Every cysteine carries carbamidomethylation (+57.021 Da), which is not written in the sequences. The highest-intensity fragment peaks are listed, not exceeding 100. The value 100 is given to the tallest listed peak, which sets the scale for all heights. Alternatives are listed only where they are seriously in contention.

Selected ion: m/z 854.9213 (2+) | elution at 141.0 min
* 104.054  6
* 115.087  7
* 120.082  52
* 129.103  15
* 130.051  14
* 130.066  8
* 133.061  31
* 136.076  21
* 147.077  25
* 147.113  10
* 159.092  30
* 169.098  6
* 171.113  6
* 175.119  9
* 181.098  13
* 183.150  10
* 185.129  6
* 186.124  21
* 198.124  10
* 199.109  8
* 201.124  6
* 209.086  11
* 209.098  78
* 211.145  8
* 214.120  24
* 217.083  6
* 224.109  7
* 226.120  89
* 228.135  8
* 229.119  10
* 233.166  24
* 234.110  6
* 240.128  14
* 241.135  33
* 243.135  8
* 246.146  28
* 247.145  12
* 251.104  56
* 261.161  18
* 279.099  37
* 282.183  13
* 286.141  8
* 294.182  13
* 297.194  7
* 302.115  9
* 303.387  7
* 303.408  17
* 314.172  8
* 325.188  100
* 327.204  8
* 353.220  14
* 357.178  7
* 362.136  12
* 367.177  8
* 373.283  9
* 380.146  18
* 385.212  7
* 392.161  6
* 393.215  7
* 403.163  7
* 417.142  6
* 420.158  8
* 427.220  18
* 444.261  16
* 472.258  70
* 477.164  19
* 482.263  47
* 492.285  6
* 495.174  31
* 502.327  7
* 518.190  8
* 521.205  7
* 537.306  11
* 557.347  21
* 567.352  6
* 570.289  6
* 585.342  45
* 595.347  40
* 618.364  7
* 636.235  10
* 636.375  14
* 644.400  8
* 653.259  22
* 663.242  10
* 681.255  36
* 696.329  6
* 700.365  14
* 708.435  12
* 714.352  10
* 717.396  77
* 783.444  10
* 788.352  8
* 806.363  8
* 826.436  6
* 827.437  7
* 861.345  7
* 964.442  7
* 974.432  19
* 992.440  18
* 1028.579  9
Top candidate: DYTDWPTIPQVFIN
Match probability: 99%
Mods: none
Elemental formula: C81H113N17O24
Precursor mass error: +8.0 ppm
Explained intensity: 47%
Bonds covered: 9 of 13
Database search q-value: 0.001
Protein: Glutaredoxin-related protein 5, mitochondrial (Grx5, Q8SXQ5)
Protein's organism: Drosophila melanogaster
Observed mass: 1707.828 Da
Cleavage: one end was not made by the enzyme
Ion assignments: Imm-F (120.082) | y1 (133.061) | Imm-Y (136.076) | Imm-W (159.092) | y2-H2O (228.135) | y2-NH3 (229.119) | y2 (246.146) | a2 (251.104) | b2 (279.099) | PQV internal (325.188) | b3-H2O (362.136) | b3 (380.146) | y3 (393.215) | TDW internal (403.163) | PQVF internal (472.258) | b4-H2O (477.164) | y4 (492.285) | b4 (495.174) | PTIPQ internal (537.306) | PQVFI internal (585.342) | PTIPQV internal (636.375) | a5 (653.259) | b5-H2O (663.242) | b5 (681.255) | y6-NH3 (700.365) | y6 (717.396) | b7-H2O (861.345) | a8 (964.442) | b8-H2O (974.432) | b8 (992.440) | y9 (1028.579)

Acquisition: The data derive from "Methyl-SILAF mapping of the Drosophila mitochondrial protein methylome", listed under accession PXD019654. The biological source of the sample is Drosophila melanogaster. The protease used was trypsin. The experiment used HCD for fragmentation.